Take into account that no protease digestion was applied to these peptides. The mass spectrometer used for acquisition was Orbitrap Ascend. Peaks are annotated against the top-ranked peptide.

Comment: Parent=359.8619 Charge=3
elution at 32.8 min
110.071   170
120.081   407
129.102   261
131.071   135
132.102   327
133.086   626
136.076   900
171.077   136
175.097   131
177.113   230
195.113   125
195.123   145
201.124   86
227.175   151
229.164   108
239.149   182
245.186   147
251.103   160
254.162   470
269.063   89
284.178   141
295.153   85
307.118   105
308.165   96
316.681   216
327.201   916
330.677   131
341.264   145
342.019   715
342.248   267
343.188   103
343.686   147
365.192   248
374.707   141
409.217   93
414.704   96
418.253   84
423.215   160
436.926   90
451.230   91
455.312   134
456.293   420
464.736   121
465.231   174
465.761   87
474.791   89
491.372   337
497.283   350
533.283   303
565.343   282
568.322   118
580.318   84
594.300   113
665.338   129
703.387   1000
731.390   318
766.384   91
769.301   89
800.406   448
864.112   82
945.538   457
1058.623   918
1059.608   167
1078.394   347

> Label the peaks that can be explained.
- 132.10: y1 +L
- 254.16: b2 +RP
- 497.28: b4 +KD
- 330.68: b5(2+) +Y
- 731.39: b6 +A
- 423.22: b7(2+) +N
- 414.70: b7-NH3(2+)
- 464.74: b8-H2O(2+)
- 465.23: b8-NH3(2+)
- 703.39: a6
- 136.08: immonium Y

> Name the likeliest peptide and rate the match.
#1 RPKDYANTL, 99%

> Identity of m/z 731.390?
m/z 731.390 = b6; the first 6 residues (RPKDYA), charge 1+.

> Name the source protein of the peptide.
DIS3-like exonuclease 2 (DIS3L2, Q8IYB7), residues 292 to 300.